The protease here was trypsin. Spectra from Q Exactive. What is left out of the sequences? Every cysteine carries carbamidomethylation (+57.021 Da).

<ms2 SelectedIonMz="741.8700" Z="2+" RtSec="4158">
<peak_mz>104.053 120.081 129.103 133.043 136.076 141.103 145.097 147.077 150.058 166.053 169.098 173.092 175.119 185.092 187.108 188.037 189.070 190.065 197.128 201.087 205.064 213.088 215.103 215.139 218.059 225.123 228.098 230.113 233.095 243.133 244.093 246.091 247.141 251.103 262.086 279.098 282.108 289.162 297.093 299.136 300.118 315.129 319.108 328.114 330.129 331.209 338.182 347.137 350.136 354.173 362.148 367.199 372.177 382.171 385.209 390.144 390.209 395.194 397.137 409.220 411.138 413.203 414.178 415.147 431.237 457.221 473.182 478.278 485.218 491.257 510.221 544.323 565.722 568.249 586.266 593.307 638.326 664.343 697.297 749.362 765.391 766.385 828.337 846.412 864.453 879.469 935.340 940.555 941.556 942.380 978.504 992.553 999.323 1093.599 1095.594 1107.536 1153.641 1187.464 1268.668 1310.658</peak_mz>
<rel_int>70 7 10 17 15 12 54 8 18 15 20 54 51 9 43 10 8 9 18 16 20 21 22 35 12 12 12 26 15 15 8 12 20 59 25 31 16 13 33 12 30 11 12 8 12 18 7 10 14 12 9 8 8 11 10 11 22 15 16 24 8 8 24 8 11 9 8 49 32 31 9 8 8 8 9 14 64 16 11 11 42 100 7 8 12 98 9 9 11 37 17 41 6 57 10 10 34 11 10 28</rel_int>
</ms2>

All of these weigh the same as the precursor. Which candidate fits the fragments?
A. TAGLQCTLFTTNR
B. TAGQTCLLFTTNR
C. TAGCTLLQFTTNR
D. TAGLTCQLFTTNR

(C)
For the b and y ions, the match counts are 8 for A, 8 for B, 13 for C and 9 for D.

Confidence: near certain, 99%
Peaks accounted for: 175.119 y1, 289.162 y2, 390.209 y3, 491.257 y4, 638.326 y5, 766.385 y6, 879.469 y7, 992.553 y8, 1093.599 y9, 1310.658 y11, 173.092 b2, 230.113 b3, 390.144 b4, 749.362 y6-NH3, 431.237 y7-H2O 2+, 473.182 b5-H2O, 586.266 b6-H2O, 145.097 a2, 362.148 a4, 319.108 int(GCT), 120.081 immonium F, 133.043 immonium C(cam)
Apparently also in the isolation window: APAGGMPDMGGMGGM[Oxidation]M [z=2] - 150.058 y1, 169.098 b2, 297.093 y2, 411.138 y4, 485.218 b6, 697.297 b8, 828.337 b9, 942.380 b11, 1187.464 b14